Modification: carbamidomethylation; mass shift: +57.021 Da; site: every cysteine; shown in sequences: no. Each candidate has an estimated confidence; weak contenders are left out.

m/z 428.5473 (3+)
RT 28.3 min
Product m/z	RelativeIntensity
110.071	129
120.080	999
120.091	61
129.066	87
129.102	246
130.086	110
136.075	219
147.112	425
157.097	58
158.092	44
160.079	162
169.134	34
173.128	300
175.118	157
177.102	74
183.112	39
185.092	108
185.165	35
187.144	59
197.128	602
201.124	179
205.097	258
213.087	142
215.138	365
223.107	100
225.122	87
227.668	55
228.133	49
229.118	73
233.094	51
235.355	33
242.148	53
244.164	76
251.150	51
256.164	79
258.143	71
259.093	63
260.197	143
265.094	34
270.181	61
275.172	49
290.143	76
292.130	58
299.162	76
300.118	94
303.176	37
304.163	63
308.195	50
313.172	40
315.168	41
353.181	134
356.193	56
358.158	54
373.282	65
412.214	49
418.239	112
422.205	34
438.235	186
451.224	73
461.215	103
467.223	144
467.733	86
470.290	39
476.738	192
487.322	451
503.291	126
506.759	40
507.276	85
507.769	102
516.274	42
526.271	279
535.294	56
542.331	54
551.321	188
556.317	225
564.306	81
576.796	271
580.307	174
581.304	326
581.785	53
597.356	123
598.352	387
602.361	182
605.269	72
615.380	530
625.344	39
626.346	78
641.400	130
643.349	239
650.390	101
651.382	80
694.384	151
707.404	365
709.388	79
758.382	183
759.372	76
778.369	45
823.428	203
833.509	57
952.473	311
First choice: MTVEEIYKDR (prob. 0.99)
Modifications: none | Elemental formula: C55H90N14O19S | Protein match: Flotillin-1 (FLOT1, O75955) | Location: 115-124 | Organism: Homo sapiens | Cleavage: one end was not made by the enzyme | Order not shown by the fragments: none
Identified fragments: 175.118 (y1 +R), 290.143 (y2 +D), 418.239 (y3 +K), 581.304 (y4 +Y), 694.384 (y5 +I), 823.428 (y6 +E), 412.214 (y6++), 952.473 (y7 +E), 476.738 (y7++), 526.271 (y8++ +V), 576.796 (y9++ +T), 233.094 (b2 +MT), 158.092 (y1-NH3), 467.733 (y7-H2O++), 205.097 (a2), 304.163 (a3), 358.158 (int(VEE)), 136.075 (Y immonium)

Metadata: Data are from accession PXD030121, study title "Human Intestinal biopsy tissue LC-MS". Organism: Homo sapiens. Conditions of this sample: material: colon biopsy tissue; clinical group: severe ulcerative colitis; treatment: none (no infliximab history). The proteins were cleaved with trypsin. Mass spectrometer Orbitrap Exploris 480, fragmentation HCD.